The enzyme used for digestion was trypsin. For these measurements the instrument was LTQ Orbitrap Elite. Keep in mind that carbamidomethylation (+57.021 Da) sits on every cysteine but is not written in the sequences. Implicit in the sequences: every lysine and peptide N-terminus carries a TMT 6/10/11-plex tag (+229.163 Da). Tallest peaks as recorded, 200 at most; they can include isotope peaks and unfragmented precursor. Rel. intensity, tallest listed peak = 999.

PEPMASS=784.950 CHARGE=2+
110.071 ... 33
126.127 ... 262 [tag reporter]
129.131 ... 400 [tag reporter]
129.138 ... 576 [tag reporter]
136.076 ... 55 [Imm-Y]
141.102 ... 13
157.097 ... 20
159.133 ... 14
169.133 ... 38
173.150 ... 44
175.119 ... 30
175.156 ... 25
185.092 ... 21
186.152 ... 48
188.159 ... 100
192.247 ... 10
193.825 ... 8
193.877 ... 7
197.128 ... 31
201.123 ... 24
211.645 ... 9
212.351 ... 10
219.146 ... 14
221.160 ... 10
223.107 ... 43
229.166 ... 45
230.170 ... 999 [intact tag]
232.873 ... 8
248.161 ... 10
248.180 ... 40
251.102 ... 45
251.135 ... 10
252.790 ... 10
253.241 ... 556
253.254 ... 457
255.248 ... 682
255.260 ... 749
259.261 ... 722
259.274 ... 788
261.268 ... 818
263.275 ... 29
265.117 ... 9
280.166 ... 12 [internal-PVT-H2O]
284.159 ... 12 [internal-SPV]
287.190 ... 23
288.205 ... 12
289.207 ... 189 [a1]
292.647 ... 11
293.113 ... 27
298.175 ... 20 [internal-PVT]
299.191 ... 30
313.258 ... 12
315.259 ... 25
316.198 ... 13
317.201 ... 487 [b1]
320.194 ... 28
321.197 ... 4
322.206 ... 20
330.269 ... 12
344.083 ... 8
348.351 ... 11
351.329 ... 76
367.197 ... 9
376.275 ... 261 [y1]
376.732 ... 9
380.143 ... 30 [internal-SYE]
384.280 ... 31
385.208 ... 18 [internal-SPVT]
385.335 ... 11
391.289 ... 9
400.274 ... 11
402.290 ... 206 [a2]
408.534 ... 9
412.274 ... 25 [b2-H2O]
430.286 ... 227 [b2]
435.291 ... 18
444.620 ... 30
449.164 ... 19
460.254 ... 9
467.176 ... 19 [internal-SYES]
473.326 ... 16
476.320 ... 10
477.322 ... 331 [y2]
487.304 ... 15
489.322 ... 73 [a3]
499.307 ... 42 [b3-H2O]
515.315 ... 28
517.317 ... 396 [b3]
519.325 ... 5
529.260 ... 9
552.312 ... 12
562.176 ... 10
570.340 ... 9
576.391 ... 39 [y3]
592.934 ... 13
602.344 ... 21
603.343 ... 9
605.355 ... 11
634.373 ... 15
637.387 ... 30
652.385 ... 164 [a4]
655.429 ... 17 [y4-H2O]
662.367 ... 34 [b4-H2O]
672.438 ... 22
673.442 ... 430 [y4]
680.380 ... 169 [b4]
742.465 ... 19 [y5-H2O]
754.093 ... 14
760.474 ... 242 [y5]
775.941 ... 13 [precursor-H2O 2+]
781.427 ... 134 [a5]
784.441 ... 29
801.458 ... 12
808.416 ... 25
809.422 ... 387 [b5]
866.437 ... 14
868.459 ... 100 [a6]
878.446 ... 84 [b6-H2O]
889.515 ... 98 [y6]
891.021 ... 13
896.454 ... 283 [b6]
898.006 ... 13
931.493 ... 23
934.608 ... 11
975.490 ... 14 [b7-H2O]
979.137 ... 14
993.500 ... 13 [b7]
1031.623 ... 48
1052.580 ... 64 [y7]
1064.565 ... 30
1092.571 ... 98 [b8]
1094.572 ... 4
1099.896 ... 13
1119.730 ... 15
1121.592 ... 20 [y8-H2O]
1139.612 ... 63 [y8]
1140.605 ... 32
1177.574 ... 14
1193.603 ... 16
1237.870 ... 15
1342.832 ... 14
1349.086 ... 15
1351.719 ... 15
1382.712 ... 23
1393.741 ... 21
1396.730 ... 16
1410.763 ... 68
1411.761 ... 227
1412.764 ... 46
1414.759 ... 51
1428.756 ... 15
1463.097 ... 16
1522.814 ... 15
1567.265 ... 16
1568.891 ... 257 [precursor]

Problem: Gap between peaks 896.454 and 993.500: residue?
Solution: Observed 97.046, residue mass 97.053, matched to proline (P).

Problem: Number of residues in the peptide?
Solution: Its length is 10 residues.

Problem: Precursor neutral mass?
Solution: Result 1567.885 Da; calc: (m/z − 1.00728) × 2.

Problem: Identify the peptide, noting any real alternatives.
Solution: SISYESPVTK, secure, 99%

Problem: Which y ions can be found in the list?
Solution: y1, y2, y3, y4, y5, y6, y7 and y8.

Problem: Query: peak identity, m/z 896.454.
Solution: The ion b6 gives the peak at m/z 896.454; it corresponds to the first 6 residues (SISYES), charge 1+.

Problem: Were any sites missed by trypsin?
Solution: No.